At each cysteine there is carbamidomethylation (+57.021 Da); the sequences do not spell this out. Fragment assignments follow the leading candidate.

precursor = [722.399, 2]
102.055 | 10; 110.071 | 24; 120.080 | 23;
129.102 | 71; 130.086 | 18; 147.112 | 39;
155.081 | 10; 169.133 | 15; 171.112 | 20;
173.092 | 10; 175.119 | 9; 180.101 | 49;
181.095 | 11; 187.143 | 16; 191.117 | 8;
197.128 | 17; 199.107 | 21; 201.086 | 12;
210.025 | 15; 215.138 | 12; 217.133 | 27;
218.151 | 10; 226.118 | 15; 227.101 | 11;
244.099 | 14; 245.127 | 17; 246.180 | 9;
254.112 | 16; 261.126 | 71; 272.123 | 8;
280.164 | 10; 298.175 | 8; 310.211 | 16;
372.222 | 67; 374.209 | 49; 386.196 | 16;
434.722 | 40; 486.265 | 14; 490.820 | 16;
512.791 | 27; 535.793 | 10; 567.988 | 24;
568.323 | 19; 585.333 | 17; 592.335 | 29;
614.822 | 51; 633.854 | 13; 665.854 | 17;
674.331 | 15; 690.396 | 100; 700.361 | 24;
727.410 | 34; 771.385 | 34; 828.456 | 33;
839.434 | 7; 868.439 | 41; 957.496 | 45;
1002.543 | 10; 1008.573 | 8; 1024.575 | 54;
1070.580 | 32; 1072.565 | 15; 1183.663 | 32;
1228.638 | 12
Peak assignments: {"y1": 147.112, "y2": 218.151, "y4": 372.222, "y5": 486.265, "y6": 585.333, "y7": 700.361, "y8": 828.456, "y9": 957.496, "y10": 1070.580, "y10++": 535.793, "y11": 1183.663, "y11++": 592.335, "y12++": 665.854, "b2": 261.126, "b3": 374.209, "b9": 1072.565, "y1-H2O": 129.102, "y1-NH3": 130.086, "y12-CH4SO++": 633.854, "b2-CH4SO": 197.128, "b3-CH4SO": 310.211, "b6-NH3": 727.410, "b9-CH4SO": 1008.573, "precursor-CH4SO++": 690.396, "internal-PGA": 226.118, "immonium E": 102.055}
Top hit: LM[+15.9949]LLEKDVNPGAK
Reliability: almost certain, 99%
Chemical formula: C63H110N16O20S | Calculated monoisotopic mass: 1442.7803 Da | Intensity explained: 52% | From protein: Serine/arginine repetitive matrix protein 2 (Srrm2, Q8BTI8) | Protein's organism: Mus musculus | Neutral mass: 1442.783 Da

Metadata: Organism: Mus musculus. Conditions of this sample: strain: E14TG2a embryonic stem cells; material: nuclear extract; genotype: control (no tagged E2F6); treatment: anti-HA immunoprecipitation. The mass spectrometer used for acquisition was Q Exactive Plus.